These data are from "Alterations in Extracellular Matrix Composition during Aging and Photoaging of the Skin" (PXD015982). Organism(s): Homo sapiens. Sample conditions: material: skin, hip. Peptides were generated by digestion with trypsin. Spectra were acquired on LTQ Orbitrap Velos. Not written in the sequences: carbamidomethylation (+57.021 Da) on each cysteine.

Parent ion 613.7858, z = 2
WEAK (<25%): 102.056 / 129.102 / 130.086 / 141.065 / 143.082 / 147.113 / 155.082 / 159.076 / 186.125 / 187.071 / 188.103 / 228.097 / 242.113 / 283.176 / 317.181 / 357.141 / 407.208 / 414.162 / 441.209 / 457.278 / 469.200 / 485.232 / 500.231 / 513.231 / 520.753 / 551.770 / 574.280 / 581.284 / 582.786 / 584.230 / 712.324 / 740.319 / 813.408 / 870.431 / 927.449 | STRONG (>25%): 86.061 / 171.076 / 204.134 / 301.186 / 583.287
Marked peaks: y(1)+ 147.113; y(2)+ 204.134; y(3)+ 301.186; y(5)+ 457.278; y(9)+ 813.408; y(9)++ 407.208; y(10)+ 870.431; y(11)+ 927.449; y(12)++ 520.753; b(2)+ 187.071; b(4)+ 357.141; b(5)+ 414.162; b(7)+ 584.230; y(1)-H2O+ 129.102; y(1)-NH3+ 130.086; y(2)-H2O+ 186.125; y(3)-H2O+ 283.176; a(2)+ 159.076; internal-P(+15.99)G-CO 143.082; internal-PG 155.082; internal-P(+15.99)G 171.076; internal-P(+15.99)GG 228.097; internal-P(+15.99)GA 242.113; internal-P(+15.99)GGP(+15.99)GA 469.200; internal-P(+15.99)GADGV 513.231; immonium E 102.056
Candidate: GEP(+15.99)GGP(+15.99)GADGVPGK
How sure: moderate, 75%
Other possibilities: none
Observed mass: 1225.557 Da